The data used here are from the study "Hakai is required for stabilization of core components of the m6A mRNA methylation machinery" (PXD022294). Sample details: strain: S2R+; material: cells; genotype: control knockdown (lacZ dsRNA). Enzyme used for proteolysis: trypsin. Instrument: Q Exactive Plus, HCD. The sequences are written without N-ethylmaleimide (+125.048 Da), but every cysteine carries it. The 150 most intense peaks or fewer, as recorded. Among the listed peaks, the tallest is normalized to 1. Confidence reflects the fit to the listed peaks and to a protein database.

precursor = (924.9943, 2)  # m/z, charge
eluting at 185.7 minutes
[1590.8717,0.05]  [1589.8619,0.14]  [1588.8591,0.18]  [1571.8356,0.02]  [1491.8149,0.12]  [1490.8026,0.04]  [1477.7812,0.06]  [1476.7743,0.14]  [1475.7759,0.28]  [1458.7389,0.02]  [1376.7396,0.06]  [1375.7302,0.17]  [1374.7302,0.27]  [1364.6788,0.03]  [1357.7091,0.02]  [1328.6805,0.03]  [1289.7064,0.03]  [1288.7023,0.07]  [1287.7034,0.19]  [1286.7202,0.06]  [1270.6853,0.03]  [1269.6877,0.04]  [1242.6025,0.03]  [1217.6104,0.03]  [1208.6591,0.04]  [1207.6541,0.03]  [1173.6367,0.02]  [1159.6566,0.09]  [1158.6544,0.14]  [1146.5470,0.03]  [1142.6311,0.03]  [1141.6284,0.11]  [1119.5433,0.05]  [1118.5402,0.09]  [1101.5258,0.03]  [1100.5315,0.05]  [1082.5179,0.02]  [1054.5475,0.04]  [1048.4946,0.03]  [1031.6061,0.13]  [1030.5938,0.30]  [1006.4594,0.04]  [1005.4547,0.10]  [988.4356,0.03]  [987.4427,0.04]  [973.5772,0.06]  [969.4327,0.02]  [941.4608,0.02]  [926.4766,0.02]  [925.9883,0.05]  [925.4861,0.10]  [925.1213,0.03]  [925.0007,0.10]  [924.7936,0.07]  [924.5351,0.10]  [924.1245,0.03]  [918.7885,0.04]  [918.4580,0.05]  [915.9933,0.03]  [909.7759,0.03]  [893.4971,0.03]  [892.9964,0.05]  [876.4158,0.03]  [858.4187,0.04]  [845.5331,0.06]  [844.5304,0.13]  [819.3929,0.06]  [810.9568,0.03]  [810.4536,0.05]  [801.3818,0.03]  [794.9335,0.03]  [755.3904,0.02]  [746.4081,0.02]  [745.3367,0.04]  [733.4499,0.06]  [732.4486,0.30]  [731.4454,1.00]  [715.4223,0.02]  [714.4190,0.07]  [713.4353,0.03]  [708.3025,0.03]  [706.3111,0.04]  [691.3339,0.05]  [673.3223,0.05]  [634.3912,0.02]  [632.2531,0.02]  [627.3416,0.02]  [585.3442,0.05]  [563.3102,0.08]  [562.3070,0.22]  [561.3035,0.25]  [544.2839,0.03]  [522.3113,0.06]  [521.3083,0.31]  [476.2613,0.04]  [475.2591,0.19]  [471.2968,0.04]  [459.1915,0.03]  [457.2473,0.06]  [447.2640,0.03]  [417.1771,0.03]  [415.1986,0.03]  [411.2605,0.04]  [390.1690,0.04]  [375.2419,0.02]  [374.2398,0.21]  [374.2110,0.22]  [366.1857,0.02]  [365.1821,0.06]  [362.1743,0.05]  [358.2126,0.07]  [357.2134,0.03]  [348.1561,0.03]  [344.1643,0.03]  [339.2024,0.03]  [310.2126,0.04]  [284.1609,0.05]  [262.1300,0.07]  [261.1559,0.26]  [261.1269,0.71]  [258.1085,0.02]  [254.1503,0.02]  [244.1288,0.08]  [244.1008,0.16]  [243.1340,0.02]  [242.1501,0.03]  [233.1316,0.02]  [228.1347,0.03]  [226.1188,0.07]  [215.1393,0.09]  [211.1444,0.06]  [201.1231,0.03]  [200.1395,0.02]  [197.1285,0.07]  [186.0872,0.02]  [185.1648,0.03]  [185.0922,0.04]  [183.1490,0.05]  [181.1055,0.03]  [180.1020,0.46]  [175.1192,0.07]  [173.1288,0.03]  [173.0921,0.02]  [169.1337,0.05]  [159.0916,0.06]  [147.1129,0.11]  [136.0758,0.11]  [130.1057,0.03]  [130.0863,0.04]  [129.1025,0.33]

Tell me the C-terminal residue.
K, lysine.

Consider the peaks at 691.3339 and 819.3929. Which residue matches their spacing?
Gap 128.0590: glutamine (Q), residue mass 128.0586.

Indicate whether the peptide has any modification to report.
Yes. Mods: oxidation on M2.

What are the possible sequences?
#1 LM[+15.9949]ITSEQGEIPIFLNK: almost certain

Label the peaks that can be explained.
731.4454 is y6 | 261.1269 is b2 | 129.1025 is y1-H2O | 521.3083 is y4 | 1030.5938 is y9 | 732.4486 is y6+i | 1475.7759 is y13 | 1374.7302 is y12 | 261.1559 is y2 | 374.2110 is b3 | 374.2398 is y3 | 475.2591 is b4 | 1287.7034 is y11 | 1375.7302 is y12+i | 1476.7743 is y13+i | 1158.6544 is y10 | 844.5304 is y7 | 1031.6061 is y9+i | 147.1129 is y1 | 1141.6284 is y10-NH3 | 1005.4547 is b9 | 1118.5402 is b10 | 1159.6566 is y10+i | 215.1393 is internal IT | 244.1288 is y2-NH3 | 197.1285 is b2-CH4SO | 358.2126 is internal PIF | 262.1300 is b2+i | 714.4190 is y6-NH3 | 1288.7023 is y11+i | 733.4499 is y6+2i | 457.2473 is b4-H2O | 522.3113 is y4+i | 973.5772 is y8 | 211.1444 is internal IP | 819.3929 is b7 | 1477.7812 is y13+2i | 1376.7396 is y12+2i | 845.5331 is y7+i | 892.9964 is prec-CH4SO^2 | 585.3442 is internal PIFLN | 691.3339 is b6 | 362.1743 is internal M[+15.9949]IT | 673.3223 is b6-H2O | 1119.5433 is b10+i | 183.1490 is internal IP-CO | 1100.5315 is b10-H2O | 1054.5475 is b10-CH4SO | 987.4427 is b9-H2O | 471.2968 is internal IPIF | 310.2126 is b3-CH4SO | 130.0863 is y1-NH3 | 1269.6877 is y11-H2O | 1006.4594 is b9+i | 411.2605 is b4-CH4SO | 476.2613 is b4+i | 1142.6311 is y10-NH3+i | 915.9933 is prec-H2O^2 | 1328.6805 is b12 | 1101.5258 is b10-H2O+i | 130.1057 is y1-H2O+i | 794.9335 is y14^2 | 801.3818 is b7-H2O | 544.2839 is b5-H2O | 876.4158 is b8 | 1289.7064 is y11+2i | 357.2134 is y3-NH3 | 228.1347 is internal LN | 893.4971 is prec-CH4SO^2+i | 1270.6853 is y11-H2O+i | 344.1643 is internal M[+15.9949]IT-H2O | 447.2640 is a4 | 258.1085 is internal EQ | 1357.7091 is y12-NH3 | 243.1340 is internal EI | 233.1316 is a2 | 634.3912 is y5 | 755.3904 is b7-CH4SO | 941.4608 is b9-CH4SO | 200.1395 is internal LN-CO | 715.4223 is y6-NH3+i | 375.2419 is y3+i | 186.0872 is internal QG

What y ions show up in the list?
y1, y2, y3, y4, y5, y6, y7, y8, y9, y10, y11, y12, y13 and y14.

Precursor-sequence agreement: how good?
Against the calculated m/z of 924.9924, the error is +2.0 ppm.

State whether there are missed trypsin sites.
None present.